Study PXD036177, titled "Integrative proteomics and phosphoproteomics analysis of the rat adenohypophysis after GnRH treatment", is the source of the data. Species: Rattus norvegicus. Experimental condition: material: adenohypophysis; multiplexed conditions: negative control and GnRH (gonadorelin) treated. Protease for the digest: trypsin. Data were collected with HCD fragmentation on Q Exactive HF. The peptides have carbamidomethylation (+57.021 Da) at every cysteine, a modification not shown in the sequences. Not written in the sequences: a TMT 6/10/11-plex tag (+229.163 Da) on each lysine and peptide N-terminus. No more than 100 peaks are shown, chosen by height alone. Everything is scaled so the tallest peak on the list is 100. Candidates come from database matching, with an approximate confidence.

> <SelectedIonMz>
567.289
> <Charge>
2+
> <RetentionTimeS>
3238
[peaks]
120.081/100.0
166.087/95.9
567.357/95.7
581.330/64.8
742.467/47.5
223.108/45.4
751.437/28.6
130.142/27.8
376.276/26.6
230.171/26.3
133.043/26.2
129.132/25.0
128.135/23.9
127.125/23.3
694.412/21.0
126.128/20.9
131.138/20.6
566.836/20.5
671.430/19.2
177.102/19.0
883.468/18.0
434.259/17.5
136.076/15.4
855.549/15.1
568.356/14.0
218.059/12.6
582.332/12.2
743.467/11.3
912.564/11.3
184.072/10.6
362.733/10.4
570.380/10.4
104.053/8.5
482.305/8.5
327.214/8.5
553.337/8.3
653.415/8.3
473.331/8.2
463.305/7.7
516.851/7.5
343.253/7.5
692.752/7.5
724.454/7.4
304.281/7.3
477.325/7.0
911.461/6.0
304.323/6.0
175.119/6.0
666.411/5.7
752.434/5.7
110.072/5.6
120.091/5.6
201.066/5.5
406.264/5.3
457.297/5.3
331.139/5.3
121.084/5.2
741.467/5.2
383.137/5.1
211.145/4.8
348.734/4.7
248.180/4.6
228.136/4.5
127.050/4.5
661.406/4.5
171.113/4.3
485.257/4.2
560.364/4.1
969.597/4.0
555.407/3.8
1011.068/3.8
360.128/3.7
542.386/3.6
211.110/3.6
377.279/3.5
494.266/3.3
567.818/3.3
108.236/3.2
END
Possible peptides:
1. GFFLGCGF	almost certain
Share of listed intensity explained: 54%; Taxon: Rattus norvegicus; Measured neutral mass: 1132.563 Da; Specificity: one end was not made by the enzyme
Annotation: Imm-F 120.081; Imm-F iso1 121.084; reporter ion 126.128; reporter ion 127.125; reporter ion 128.135; reporter ion 129.132; reporter ion 130.142; reporter ion 131.138; Imm-C(cam) 133.043; y1 166.087; int LG 171.113; int GC 218.059; y2 223.108; whole tag 230.171; y3 383.137; a2 406.264; b2 434.259; a3 553.337; b3 581.330; b3 iso1 582.332; b4 694.412; b5 751.437; b5 iso1 752.434; a6 883.468; b6 911.461